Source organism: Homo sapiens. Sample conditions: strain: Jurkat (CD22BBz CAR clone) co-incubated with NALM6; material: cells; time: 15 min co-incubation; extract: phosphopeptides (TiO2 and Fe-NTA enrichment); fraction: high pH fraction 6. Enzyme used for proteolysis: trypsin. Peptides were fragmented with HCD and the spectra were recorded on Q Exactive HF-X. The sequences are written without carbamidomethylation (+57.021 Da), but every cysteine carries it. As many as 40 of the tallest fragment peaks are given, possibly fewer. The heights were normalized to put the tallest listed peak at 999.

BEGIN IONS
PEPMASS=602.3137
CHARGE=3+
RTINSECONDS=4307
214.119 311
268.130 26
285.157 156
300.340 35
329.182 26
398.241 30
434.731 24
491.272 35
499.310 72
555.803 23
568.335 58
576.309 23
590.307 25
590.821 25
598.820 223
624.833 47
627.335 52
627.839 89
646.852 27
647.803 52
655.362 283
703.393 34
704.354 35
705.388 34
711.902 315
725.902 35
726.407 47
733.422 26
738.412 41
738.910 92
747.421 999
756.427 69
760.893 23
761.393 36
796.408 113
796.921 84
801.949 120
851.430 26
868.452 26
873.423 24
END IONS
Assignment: NVALLSQLYHS[+79.9663]PARR
Confidence: firm, 99%
Not ruled out: none close
Modifications: phosphorylation on S11 | Formula: C76H126N25O24P | Calculated monoisotopic mass: 1803.9145 Da | Cleavages seen: 6 of 14 | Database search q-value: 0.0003 | Order not shown by the fragments: N1-V2, S6-Q7, L8-S11, P12-R15
Assigned peaks: {"214.119": "b2", "268.130": "b3-NH3", "285.157": "b3", "329.182": "internal-LSQ", "398.241": "b4", "434.731": "y7-H3PO4(2+)", "491.272": "y8-H3PO4(2+)", "499.310": "y4", "568.335": "y5-H3PO4", "598.820": "y10-H3PO4(2+)", "647.803": "y10(2+)", "655.362": "y11-H3PO4(2+)", "704.354": "y11(2+)", "705.388": "y6-H3PO4", "711.902": "y12-H3PO4(2+)", "726.407": "b7", "747.421": "y13-H3PO4(2+)", "760.893": "y12(2+)", "761.393": "y12(2+) iso1", "796.408": "y13(2+)", "868.452": "y7-H3PO4"}